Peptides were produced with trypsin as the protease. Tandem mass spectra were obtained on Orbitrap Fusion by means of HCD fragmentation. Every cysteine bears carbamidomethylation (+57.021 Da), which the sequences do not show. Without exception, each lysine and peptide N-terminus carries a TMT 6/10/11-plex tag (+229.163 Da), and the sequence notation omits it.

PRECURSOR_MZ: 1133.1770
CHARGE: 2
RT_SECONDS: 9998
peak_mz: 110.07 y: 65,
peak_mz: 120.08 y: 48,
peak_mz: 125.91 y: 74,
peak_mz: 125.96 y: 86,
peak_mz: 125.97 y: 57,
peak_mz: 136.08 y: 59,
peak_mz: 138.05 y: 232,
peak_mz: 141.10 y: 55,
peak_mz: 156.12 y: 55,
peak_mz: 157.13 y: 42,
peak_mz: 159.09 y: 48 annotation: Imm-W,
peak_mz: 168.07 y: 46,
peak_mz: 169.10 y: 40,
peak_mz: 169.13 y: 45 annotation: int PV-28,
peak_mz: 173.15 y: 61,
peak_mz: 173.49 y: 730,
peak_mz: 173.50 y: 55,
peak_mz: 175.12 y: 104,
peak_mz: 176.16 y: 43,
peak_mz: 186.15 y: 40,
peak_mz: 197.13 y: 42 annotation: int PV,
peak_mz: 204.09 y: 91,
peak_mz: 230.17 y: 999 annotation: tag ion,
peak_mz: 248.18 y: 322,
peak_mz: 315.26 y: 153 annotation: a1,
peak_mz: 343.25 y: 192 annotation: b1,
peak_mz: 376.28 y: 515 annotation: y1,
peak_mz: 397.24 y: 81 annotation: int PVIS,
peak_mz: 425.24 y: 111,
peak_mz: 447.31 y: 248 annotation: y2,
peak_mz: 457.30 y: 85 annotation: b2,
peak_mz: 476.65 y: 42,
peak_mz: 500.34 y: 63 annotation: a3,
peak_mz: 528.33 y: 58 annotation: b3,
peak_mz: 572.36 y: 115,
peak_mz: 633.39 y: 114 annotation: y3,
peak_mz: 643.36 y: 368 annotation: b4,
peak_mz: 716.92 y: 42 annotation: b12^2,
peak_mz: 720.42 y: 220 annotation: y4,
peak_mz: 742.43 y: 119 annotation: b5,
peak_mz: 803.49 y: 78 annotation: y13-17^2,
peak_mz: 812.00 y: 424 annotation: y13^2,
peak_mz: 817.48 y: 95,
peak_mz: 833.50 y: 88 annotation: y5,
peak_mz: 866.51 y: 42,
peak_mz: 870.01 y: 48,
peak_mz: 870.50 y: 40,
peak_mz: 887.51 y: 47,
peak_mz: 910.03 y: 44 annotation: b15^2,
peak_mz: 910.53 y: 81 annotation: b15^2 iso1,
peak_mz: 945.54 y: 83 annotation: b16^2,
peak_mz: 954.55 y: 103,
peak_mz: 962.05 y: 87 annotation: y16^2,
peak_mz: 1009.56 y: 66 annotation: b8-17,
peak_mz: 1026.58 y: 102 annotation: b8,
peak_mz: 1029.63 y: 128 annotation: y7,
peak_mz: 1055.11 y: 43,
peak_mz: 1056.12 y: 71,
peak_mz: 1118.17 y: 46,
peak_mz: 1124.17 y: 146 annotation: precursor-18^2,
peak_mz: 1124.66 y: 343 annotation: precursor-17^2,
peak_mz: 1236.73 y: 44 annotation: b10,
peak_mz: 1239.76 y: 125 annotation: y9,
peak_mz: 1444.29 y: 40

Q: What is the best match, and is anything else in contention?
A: INADVAGRPLPVISWAK
Confidence in the match: secure